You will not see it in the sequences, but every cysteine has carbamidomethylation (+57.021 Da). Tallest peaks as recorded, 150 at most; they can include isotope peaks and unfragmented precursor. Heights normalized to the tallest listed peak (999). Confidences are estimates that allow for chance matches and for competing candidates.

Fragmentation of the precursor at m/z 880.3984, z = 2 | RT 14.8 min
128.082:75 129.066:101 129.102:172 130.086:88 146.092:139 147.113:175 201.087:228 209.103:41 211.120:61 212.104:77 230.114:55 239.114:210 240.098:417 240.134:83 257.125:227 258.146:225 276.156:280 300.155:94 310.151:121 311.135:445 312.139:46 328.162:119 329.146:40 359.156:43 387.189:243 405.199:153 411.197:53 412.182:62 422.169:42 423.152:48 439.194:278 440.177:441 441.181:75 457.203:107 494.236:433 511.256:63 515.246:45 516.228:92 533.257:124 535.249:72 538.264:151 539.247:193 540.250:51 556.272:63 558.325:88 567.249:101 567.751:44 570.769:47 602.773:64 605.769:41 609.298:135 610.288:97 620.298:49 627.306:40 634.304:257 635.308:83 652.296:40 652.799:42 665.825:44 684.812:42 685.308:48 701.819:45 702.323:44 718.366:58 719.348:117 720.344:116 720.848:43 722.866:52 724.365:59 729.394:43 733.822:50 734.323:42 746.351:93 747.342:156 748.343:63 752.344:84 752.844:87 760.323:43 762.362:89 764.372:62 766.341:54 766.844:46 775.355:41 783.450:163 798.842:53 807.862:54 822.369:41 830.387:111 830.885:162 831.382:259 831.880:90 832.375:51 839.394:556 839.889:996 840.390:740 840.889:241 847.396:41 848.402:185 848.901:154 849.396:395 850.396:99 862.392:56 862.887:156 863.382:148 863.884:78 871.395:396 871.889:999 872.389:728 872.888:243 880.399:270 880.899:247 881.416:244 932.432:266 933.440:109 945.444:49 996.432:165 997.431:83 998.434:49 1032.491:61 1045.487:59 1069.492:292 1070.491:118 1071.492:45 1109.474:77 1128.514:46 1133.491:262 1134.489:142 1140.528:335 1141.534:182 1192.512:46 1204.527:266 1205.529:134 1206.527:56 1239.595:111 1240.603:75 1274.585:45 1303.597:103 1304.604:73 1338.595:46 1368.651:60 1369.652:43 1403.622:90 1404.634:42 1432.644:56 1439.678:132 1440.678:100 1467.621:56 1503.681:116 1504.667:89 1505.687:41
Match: QQAEVAHM(ox)SQTQEEK
Posterior probability: 0.99
Modifications: oxidation on M8
Theoretical neutral mass: 1758.7843 Da
Precursor mass error: -1.2 ppm
Explained intensity: 69%
Bonds covered: 13 of 14
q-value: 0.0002
Annotation: 129.10 (y1-H2O) | 130.09 (y1-NH3) | 147.11 (y1) | 201.09 (internal-AE) | 209.10 (internal-AH) | 212.10 (internal-QT-H2O) | 230.11 (internal-QT) | 239.11 (b2-H2O) | 240.10 (b2-NH3) | 257.13 (b2) | 258.15 (y2-H2O) | 276.16 (y2) | 300.16 (internal-AEV) | 310.15 (b3-H2O) | 311.14 (b3-NH3) | 312.14 (b3-NH3 isotope) | 328.16 (b3) | 329.15 (internal-QAE) | 359.16 (internal-TQE) | 387.19 (y3-H2O) | 405.20 (y3) | 439.19 (b4-H2O) | 440.18 (b4-NH3) | 441.18 (b4-NH3 isotope) | 457.20 (b4) | 515.25 (y4-H2O) | 516.23 (y4-NH3) | 533.26 (y4) | 535.25 (y9-CH4SO²⁺) | 538.26 (b5-H2O) | 539.25 (b5-NH3) | 540.25 (b5-NH3 isotope) | 556.27 (b5) | 567.25 (y9²⁺) | 567.75 (y9²⁺ isotope) | 570.77 (y10-CH4SO²⁺) | 602.77 (y10²⁺) | 609.30 (b6-H2O) | 610.29 (b6-NH3) | 620.30 (y11-CH4SO²⁺) | 627.31 (b6) | 634.30 (y5) | 635.31 (y5 isotope) | 652.30 (y11²⁺) | 652.80 (y11²⁺ isotope) | 720.34 (y13-CH4SO²⁺) | 720.85 (y13-CH4SO²⁺ isotope) | 733.82 (b13-H2O²⁺) | 734.32 (b13-H2O²⁺ isotope) | 746.35 (b7-H2O) | 747.34 (b7-NH3) | 748.34 (b7-NH3 isotope) | 752.34 (y13²⁺) | 752.84 (y13²⁺ isotope) | 762.36 (y6) | 764.37 (b7) | 798.84 (b14-NH3²⁺) | 807.86 (y14-NH3²⁺) | 831.38 (y7-H2O) | 848.40 (prec-CH4SO²⁺) | 848.90 (prec-CH4SO²⁺ isotope) | 849.40 (y7) | 850.40 (y7 isotope) | 871.40 (prec-H2O²⁺) | 871.89 (prec-NH3²⁺) | 872.39 (prec-NH3²⁺ isotope) | 872.89 (prec-NH3²⁺ 2nd isotope) | 880.40 (prec²⁺) | 880.90 (prec²⁺ isotope) | 932.43 (y8-CH4SO) | 933.44 (y8-CH4SO isotope) | 996.43 (y8) | 997.43 (y8 isotope) | 998.43 (y8 2nd isotope) | 1069.49 (y9-CH4SO) | 1070.49 (y9-CH4SO isotope) | 1071.49 (y9-CH4SO 2nd isotope) | 1109.47 (b10-NH3) | 1133.49 (y9) | 1134.49 (y9 isotope) | 1140.53 (y10-CH4SO) | 1141.53 (y10-CH4SO isotope) | 1204.53 (y10) | 1205.53 (y10 isotope) | 1206.53 (y10 2nd isotope) | 1239.60 (y11-CH4SO) | 1240.60 (y11-CH4SO isotope) | 1303.60 (y11) | 1304.60 (y11 isotope) | 1432.64 (y12) | 1439.68 (y13-CH4SO) | 1440.68 (y13-CH4SO isotope) | 1467.62 (b13-NH3) | 1503.68 (y13)

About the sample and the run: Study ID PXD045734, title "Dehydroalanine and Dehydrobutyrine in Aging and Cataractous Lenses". Species of origin: Homo sapiens. Sample details: material: lens fiber cells; extract: urea-insoluble fraction. The peptides result from digestion with trypsin. The instrument was Q Exactive, and the fragmentation method was HCD.